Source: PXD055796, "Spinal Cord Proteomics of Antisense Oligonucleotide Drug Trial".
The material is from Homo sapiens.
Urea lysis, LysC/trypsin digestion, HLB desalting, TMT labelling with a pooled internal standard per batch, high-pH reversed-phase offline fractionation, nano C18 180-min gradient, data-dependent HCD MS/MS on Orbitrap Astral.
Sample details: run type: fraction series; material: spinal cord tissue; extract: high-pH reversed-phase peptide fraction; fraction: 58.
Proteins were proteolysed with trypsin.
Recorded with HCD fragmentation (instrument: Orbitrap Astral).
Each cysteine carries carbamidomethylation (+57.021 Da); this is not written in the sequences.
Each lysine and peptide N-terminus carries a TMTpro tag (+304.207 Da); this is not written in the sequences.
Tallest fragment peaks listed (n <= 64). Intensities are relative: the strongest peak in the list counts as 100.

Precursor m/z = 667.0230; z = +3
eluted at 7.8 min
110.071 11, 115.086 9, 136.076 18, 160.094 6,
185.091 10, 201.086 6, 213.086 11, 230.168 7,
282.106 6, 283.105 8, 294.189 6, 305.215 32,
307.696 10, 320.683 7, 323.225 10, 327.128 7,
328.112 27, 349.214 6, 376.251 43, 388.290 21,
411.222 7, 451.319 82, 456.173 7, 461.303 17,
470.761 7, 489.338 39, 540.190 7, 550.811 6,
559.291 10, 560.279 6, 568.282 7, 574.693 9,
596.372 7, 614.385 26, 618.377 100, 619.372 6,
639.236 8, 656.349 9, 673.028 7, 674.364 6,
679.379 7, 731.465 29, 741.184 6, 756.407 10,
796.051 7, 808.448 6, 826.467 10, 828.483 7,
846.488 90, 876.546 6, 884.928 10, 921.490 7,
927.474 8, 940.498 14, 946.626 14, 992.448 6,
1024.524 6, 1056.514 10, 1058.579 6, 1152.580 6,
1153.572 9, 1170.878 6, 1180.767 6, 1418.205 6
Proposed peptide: ALELDPDN[Ammonia-loss]ETYK
Confidence: 75%
Fragment annotation:
y1+ 451.319
y2+ 614.385
y2++ 307.696
y6+ 1056.514
y7+ 1153.572
b1+ 376.251
b2+ 489.338
b3+ 618.377
b4+ 731.465
b5+ 846.488
b7+ 1058.579
y2-H2O+ 596.372
y3-H2O++ 349.214
y4-H2O+ 826.467
y7-H2O++ 568.282
b5-H2O+ 828.483
internal-DP-CO 185.091
internal-DP 213.086
internal-DPD 328.112
imm(Y) 136.076
tag ion 305.215